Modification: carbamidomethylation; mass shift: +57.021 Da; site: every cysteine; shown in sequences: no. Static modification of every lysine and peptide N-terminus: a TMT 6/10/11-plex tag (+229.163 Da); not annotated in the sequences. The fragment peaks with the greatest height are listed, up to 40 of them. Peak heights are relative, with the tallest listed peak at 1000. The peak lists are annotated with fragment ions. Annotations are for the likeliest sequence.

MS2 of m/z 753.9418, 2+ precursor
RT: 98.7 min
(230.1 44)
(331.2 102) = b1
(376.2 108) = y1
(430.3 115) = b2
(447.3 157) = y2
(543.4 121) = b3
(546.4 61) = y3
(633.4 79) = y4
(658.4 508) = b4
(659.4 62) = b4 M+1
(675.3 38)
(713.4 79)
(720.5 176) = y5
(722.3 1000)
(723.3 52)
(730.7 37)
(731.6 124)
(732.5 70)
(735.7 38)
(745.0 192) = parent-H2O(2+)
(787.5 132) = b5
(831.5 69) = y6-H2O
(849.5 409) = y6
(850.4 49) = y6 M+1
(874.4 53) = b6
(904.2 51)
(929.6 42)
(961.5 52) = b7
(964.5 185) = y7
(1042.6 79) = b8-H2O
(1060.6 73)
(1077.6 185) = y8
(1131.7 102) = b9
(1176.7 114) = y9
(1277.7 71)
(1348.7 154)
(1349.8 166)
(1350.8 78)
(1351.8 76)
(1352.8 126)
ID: TVLDESSVAK
How sure: 0.99
Not ruled out: none close
Modified residues: only the fixed ones | Theoretical neutral mass: 1505.8707 Da | Mass error: -1.1 ppm | Intensity explained: 57% | Source protein: All-trans-retinol dehydrogenase [NAD(+)] ADH7 (Adh7, Q64437) | Neutral mass: 1505.869 Da | Specificity: one end was not made by the enzyme

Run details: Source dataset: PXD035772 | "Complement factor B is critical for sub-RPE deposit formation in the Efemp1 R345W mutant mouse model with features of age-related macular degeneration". The sample was obtained from Mus musculus. Peptides were produced with trypsin as the protease. Fragmentation: CID; instrument: Orbitrap Fusion Lumos. The fragment scans are low resolution (about ±0.5 m/z).